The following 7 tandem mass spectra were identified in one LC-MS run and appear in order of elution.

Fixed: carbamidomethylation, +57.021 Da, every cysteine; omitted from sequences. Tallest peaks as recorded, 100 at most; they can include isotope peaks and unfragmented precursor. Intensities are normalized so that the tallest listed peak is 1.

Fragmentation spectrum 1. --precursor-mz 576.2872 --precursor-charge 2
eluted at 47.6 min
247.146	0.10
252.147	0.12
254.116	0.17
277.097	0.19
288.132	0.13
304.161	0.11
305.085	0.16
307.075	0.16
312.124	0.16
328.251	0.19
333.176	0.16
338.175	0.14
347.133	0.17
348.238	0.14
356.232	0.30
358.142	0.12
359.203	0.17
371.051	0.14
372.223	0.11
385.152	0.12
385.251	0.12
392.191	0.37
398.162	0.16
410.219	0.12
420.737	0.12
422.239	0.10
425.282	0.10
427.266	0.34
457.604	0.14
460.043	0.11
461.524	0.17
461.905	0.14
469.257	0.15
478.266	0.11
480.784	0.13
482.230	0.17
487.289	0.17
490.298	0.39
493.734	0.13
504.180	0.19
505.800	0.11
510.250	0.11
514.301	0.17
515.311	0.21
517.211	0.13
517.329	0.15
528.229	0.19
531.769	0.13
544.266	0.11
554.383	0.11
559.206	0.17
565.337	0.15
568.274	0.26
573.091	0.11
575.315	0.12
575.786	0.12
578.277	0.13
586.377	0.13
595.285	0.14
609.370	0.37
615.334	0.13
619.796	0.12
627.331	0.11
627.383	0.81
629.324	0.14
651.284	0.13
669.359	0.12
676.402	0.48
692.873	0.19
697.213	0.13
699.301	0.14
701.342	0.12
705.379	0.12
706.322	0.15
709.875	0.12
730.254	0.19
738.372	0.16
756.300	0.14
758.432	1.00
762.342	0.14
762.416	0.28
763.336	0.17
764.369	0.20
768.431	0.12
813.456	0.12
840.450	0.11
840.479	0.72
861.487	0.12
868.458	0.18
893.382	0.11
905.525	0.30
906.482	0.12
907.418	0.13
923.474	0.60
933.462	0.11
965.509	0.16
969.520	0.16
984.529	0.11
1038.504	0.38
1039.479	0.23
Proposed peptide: LDSCVSTLTR
Conf.: 0.90
Close rivals: none close
Backbone bonds with an ion: 5 of 9
From protein: Dynamin-like GTPase msp1, mitochondrial (msp1, P87320)
Location: 630-639
Annotation: 923.47 y8+; 676.40 y6+; 490.30 y4+; 1038.50 y9+; 763.34 b7+; 372.22 y3-NH3+

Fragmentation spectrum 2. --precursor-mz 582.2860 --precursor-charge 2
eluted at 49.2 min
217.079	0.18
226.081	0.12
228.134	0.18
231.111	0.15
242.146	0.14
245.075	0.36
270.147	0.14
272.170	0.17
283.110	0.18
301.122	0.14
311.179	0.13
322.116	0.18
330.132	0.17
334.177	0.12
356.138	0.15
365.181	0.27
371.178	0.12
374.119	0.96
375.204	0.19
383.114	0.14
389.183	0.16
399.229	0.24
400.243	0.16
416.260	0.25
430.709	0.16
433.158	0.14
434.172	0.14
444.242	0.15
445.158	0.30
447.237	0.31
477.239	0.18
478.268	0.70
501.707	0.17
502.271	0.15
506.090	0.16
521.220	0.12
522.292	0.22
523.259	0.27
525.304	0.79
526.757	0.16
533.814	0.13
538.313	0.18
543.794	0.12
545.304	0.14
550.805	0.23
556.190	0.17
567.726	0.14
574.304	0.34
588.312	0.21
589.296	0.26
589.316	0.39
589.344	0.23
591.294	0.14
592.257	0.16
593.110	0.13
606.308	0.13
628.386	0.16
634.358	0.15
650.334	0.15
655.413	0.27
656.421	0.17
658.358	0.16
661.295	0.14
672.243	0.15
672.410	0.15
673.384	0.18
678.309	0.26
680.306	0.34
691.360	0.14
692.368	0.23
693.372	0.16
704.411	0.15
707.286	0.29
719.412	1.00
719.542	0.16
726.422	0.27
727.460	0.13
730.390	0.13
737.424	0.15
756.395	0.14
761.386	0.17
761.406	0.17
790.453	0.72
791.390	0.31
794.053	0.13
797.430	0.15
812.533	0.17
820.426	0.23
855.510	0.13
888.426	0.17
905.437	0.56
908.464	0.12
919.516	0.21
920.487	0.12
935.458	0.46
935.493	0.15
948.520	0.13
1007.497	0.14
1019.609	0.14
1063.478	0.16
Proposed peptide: DEEALQIM[Oxidation]AK
Conf.: 0.99
Close rivals: none close
Backbone bonds with an ion: 5 of 9
From protein: High-affinity glucose transporter ght5 (ght5, P78831)
Location: 212-221
Annotation: 719.41 y6+; 374.12 b3+; 790.45 y7+; 478.27 y4+; 245.08 b2+; 445.16 b4+; 655.41 y6-CH4SO+; 365.18 y3+; 589.30 y5-NH3+; 217.08 a2+; 656.42 y6-CH4SO+ iso1; 330.13 internal EEA; 389.18 internal QIM[Oxidation]; 502.27 internal LQIM[Oxidation]

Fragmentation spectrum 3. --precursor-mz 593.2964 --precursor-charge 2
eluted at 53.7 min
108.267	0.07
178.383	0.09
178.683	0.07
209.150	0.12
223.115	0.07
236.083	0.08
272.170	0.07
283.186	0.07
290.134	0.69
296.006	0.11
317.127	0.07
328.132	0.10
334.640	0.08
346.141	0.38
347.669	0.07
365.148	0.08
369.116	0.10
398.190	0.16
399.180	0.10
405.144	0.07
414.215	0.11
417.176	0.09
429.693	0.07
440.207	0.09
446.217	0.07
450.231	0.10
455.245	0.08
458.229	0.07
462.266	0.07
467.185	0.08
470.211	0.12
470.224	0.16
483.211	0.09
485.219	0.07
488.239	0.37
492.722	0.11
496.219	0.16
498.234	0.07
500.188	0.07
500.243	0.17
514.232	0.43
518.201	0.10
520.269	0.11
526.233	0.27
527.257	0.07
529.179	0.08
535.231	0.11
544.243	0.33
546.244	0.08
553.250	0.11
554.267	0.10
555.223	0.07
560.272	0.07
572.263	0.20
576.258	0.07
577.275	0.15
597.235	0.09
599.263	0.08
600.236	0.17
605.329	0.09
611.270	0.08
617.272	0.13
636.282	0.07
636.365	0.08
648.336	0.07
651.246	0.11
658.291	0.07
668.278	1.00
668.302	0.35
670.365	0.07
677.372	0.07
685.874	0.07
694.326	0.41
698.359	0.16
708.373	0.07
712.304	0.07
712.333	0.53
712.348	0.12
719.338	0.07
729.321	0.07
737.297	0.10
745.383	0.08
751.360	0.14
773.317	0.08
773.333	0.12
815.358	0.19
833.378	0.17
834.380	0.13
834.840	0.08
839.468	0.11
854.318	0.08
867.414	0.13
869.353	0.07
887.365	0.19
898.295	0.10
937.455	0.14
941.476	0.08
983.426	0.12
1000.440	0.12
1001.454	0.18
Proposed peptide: ALPAPTM[Oxidation]PTPSS
Conf.: 0.90
Close rivals: none close
Backbone bonds with an ion: 3 of 11
From protein: Uncharacterized J domain-containing protein C4G9.19 (SPAC4G9.19, Q10247)
Location: 259-270
Annotation: 290.13 y3+; 488.24 y5+; 815.36 y8-H2O+; 833.38 y8+; 470.22 y5-H2O+; 698.36 b7+; 834.38 y8+ iso1; 670.37 a7+

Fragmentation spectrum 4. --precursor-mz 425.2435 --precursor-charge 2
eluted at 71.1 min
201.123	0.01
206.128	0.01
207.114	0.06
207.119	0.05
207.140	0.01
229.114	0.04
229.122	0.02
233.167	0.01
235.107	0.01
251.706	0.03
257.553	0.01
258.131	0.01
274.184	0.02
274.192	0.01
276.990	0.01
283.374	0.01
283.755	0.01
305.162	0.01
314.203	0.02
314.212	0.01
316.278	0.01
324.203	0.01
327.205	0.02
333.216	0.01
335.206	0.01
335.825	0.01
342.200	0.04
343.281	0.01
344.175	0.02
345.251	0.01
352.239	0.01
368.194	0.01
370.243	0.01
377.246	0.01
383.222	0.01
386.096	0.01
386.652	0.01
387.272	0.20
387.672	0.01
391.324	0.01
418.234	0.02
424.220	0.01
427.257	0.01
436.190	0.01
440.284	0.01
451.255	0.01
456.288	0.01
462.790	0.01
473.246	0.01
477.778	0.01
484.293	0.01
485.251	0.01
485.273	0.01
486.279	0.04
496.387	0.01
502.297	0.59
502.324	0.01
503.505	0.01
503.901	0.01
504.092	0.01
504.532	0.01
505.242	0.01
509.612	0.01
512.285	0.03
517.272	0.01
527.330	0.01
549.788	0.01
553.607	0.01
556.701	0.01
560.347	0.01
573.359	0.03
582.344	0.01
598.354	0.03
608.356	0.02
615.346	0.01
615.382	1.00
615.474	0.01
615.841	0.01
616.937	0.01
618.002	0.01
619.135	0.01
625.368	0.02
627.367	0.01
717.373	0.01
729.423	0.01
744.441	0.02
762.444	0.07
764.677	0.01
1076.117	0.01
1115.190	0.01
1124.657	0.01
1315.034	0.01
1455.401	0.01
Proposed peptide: SFIDLVR
Conf.: 0.99
Close rivals: none close
Backbone bonds with an ion: 5 of 6
From protein: Protein efr3 (efr3, O59817)
Location: 210-216
Annotation: 615.38 y5+; 502.30 y4+; 387.27 y3+; 762.44 y6+; 207.11 a2+; 342.20 internal IDL; 598.35 y5-NH3+; 274.18 y2+; 744.44 y6-H2O+; 485.27 y4-NH3+; 484.29 y4-H2O+; 370.24 y3-NH3+; 235.11 b2+

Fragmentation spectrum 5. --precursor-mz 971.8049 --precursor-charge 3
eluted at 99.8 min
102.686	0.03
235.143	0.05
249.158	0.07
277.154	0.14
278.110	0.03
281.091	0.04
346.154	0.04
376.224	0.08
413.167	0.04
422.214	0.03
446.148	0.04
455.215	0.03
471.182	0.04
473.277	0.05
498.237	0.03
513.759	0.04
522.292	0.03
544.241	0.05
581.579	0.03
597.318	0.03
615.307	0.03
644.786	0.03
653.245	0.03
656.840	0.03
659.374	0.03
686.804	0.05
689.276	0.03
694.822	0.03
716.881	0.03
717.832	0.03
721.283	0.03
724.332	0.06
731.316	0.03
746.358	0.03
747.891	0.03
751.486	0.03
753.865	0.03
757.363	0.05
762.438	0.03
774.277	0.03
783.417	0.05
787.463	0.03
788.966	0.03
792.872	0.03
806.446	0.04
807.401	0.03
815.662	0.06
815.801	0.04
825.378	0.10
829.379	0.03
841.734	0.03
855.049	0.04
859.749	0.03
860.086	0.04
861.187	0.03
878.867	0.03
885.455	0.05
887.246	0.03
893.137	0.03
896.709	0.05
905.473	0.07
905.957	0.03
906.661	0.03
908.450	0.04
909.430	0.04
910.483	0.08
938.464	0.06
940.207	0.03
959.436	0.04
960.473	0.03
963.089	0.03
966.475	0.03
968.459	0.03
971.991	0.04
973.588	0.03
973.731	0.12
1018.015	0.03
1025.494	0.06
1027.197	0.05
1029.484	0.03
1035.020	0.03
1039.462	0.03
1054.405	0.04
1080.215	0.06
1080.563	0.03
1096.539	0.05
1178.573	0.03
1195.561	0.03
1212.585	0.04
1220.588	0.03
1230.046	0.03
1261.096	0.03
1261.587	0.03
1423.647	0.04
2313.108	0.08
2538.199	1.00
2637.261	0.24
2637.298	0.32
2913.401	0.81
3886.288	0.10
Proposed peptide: LYVPEEDFIENDPIITSLTPEHDAR
Conf.: 0.90
Close rivals: none close
Backbone bonds with an ion: 8 of 24
From protein: Cell wall alpha-1,3-glucan synthase ags1 (ags1, Q9USK8)
Location: 710-734
Annotation: 2538.20 y22+; 2913.40 precursor+; 2637.26 y23+; 277.15 b2+; 825.38 y7+; 376.22 b3+; 249.16 a2+; 724.33 y6+; 1025.49 y9+; 938.46 y8+; 473.28 b4+; 1212.59 y21-NH3++; 716.88 y13-NH3++; 1261.10 y22-NH3++; 1261.59 y22-NH3++ iso1; 498.24 y4+; 455.22 internal VPEE

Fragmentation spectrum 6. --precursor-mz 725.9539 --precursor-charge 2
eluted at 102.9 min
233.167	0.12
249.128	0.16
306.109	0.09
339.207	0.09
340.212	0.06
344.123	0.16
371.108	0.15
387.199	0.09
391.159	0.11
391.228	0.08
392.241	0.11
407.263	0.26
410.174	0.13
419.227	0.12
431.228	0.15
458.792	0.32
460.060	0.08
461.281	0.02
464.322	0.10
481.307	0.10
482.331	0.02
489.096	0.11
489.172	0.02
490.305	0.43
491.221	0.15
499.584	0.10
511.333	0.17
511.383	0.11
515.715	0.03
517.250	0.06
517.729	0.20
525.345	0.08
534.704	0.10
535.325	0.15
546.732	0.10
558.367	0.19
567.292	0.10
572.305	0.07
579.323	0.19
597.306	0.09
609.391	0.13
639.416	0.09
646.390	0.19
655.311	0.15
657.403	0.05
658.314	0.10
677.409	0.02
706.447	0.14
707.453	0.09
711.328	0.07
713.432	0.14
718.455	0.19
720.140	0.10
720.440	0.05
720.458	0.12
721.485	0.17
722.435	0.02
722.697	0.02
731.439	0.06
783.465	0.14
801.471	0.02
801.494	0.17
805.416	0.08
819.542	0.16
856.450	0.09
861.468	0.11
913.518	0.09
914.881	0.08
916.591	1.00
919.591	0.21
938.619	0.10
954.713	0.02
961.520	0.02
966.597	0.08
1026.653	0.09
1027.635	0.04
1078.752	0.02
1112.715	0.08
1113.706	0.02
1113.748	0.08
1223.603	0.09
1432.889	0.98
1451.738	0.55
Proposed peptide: QPLPVPVSLLIFK
Conf.: 0.90
Close rivals: none close
Backbone bonds with an ion: 5 of 12
From protein: Enoyl-[acyl-carrier-protein] reductase, mitochondrial (etr1, Q10488)
Location: 285-297
Annotation: 916.59 y8+; 458.79 y8++; 407.26 y3+; 819.54 y7+; 535.33 b5+; 713.43 b7-H2O+; 720.46 y6+; 419.23 b4-NH3+; 1026.65 b10-H2O+; 339.21 b3+; 1112.72 y10+; 731.44 b7+; 1027.64 b10-NH3+

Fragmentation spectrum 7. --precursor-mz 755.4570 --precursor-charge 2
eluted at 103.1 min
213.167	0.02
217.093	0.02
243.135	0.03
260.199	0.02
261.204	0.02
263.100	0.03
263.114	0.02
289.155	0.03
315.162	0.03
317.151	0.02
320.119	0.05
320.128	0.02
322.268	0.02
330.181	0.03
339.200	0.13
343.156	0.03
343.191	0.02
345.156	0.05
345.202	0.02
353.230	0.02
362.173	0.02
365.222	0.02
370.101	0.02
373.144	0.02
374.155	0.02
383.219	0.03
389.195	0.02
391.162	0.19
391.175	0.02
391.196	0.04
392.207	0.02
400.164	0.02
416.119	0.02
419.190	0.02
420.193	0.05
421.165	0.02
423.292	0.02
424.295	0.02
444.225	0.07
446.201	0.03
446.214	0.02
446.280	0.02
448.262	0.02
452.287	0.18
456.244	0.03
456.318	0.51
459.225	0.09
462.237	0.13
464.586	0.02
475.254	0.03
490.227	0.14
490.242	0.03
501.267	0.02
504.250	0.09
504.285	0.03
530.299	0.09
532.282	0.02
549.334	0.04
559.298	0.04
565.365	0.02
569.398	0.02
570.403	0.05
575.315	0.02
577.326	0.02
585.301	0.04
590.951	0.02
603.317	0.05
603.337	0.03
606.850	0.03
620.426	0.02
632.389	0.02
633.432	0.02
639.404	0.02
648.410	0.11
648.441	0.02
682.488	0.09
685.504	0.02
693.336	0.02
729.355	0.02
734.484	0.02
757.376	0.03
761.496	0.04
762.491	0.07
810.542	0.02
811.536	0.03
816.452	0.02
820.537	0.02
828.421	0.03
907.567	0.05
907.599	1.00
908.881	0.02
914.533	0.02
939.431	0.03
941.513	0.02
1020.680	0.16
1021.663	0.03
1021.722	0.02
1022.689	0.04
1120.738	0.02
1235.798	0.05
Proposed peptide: AGFDVLPQLLPVLK
Conf.: 0.99
Close rivals: none close
Backbone bonds with an ion: 8 of 13
From protein: eIF-2-alpha kinase activator gcn1 (gcn1, Q10105)
Location: 1937-1950
Annotation: 907.60 y8+; 456.32 y4+; 391.16 b4+; 452.29 internal LPQL; 1020.68 y9+; 490.23 b5+; 462.24 a5+; 339.20 internal LPQ; 648.41 internal PQLLPV; 682.49 y6+; 603.32 b6+; 585.30 b6-H2O+; 828.42 b8+; 475.25 internal FDVL; 263.10 internal FD; 419.19 internal GFDV; 373.14 b4-H2O+; 810.54 y7+; 362.17 internal FDV; 575.32 a6+; 569.40 y5+; 260.20 y2+; 941.51 b9+

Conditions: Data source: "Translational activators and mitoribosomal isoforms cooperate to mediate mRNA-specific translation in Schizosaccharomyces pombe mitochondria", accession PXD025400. This sample is of Schizosaccharomyces pombe 927 origin. The study identifies translational activators (Cbp7, Cbp8) and partners controlling Cytb and Cox1 synthesis in fission yeast mitochondria. cMyc-tagged Cbp7, Mrh5 and Ppr4 were immunoprecipitated from mitochondrial extracts, with an untagged wild type as control, and co-purifying proteins were identified by LC-MS/MS. Conditions of this sample: material: mitochondria; extract: anti-cMyc immunoprecipitate. The digestion used trypsin. Mass spectrometer: timsTOF Pro.